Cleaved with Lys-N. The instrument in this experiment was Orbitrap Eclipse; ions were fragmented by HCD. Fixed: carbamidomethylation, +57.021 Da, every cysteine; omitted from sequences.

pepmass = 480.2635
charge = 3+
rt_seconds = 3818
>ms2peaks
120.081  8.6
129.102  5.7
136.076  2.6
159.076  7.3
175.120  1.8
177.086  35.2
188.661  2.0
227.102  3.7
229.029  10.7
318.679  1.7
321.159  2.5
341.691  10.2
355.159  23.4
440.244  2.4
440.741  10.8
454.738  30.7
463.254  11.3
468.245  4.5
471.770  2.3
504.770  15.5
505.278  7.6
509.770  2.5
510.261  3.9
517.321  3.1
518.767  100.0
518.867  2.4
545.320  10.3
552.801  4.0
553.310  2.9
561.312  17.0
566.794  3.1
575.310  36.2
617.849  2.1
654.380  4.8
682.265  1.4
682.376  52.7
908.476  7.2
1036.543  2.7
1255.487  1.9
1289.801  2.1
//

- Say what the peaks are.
  177.086 y2 | 545.320 b4 | 682.376 b5 | 341.691 b5^2+ | 908.476 b7 | 454.738 b7^2+ | 518.767 b8^2+ | 575.310 b9^2+ | 159.076 y2-H2O | 566.794 b9-NH3^2+ | 517.321 a4 | 654.380 a5 | 227.102 int PE | 355.159 int PEQ | 468.245 int PEQL | 120.081 imm(F)

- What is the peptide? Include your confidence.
  RQLFHPEQLITG - 0.90; RQIFHPEQLITG - 0.10
The sequence fits with Ile and with Leu.

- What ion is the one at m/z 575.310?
  The ion b9^2+ accounts for m/z 575.310: the first 9 residues (RQLFHPEQL), charge 2+.

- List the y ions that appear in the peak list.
  y2.